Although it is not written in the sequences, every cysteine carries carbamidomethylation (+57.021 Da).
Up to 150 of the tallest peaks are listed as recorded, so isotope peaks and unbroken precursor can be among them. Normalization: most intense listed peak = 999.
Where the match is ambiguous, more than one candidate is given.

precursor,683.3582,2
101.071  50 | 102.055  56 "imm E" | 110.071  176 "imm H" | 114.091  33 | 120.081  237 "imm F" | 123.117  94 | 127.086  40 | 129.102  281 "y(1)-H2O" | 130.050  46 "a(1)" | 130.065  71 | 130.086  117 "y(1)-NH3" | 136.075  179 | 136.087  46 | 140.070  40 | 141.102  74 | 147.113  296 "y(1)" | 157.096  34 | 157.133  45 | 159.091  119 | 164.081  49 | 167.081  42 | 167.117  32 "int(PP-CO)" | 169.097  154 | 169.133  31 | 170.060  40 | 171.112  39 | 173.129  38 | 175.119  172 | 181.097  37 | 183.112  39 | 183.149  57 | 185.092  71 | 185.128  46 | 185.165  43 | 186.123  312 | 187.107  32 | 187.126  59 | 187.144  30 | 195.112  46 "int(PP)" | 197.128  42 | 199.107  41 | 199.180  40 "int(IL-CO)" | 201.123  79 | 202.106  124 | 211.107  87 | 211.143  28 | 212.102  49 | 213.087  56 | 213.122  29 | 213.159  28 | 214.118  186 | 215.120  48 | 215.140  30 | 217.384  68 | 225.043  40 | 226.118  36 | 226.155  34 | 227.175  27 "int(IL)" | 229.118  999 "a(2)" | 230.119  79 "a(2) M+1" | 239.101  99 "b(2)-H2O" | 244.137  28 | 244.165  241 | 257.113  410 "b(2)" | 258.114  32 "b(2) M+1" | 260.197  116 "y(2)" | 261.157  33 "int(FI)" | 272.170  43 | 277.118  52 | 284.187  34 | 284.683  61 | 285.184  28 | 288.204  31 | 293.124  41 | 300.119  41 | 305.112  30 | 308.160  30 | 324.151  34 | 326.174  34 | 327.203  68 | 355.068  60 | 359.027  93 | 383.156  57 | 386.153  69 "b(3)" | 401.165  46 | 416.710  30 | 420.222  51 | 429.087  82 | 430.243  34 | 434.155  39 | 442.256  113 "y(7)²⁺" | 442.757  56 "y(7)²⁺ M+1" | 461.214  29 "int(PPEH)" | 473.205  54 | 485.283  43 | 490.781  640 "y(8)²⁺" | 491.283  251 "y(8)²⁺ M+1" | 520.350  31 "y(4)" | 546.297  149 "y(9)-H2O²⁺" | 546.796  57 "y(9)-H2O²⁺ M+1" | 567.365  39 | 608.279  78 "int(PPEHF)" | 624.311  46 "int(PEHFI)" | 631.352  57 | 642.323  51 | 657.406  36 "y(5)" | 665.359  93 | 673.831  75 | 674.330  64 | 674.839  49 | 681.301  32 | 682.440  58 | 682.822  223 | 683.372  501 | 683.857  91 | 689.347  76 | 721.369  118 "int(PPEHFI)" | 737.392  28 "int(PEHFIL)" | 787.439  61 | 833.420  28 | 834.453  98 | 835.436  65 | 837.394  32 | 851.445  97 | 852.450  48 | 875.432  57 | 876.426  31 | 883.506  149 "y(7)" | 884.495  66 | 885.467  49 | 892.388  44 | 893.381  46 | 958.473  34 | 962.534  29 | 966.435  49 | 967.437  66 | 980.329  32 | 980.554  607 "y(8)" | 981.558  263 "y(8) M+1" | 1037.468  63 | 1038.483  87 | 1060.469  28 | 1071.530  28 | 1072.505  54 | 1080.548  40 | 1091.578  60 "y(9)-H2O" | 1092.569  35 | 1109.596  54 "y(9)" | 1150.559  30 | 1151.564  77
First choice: (+42.01)-DVEPPEHFILK (prob. 55%)
Neutral mass: 1364.702 Da

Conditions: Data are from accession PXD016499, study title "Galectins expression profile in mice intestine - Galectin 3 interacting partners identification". Sample organism: Mus musculus. Recorded for this sample: strain: C57BL/6; material: jejunum enterocytes. Digestion protease: trypsin. The technique used to fragment the peptides was HCD.